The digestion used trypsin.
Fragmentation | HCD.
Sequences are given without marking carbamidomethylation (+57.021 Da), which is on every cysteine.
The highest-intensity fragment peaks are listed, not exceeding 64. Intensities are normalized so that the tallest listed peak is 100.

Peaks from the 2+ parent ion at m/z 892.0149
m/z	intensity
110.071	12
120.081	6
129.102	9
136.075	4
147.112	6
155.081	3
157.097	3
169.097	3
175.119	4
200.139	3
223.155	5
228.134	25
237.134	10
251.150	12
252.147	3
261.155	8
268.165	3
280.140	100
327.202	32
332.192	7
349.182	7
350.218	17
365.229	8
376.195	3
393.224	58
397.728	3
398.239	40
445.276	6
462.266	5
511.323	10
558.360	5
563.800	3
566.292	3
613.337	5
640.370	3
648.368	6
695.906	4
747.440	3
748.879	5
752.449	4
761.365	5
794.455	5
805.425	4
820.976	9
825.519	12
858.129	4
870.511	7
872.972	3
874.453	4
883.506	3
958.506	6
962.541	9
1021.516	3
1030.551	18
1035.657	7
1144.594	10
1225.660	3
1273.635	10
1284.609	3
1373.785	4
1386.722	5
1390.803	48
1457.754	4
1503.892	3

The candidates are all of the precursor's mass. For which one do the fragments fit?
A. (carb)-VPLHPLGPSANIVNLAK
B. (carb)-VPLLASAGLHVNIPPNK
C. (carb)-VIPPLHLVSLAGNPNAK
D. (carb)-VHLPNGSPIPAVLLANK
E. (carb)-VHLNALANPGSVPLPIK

Candidate D. Matched b and y ions stand at 4 for A, 3 for B, 3 for C, 18 for D and 9 for E.

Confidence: 99%
Marked peaks: {"y1 +K": 147.11, "y2 +N": 261.16, "y3 +A": 332.19, "y4 +L": 445.28, "y5 +L": 558.36, "y8 +PAV": 825.52, "y10 +PI": 1035.66, "y14": 1390.80, "y14²⁺": 695.91, "y15 +L": 1503.89, "y15²⁺": 752.45, "y16²⁺ +H": 820.98, "b2 +(carb)-VH": 280.14, "b3 +L": 393.22, "b9": 958.51, "b11²⁺ +PA": 563.80, "b12 +V": 1225.66, "b12²⁺": 613.34, "y1-H2O": 129.10, "y14-NH3": 1373.79, "a2": 252.15, "a3": 365.23, "precursor-NH3²⁺": 883.51, "int. PA": 169.10, "int. HL-CO": 223.16, "int. HL": 251.15, "int. PAV": 268.17, "int. PNGSPI": 566.29, "imm(H)": 110.07}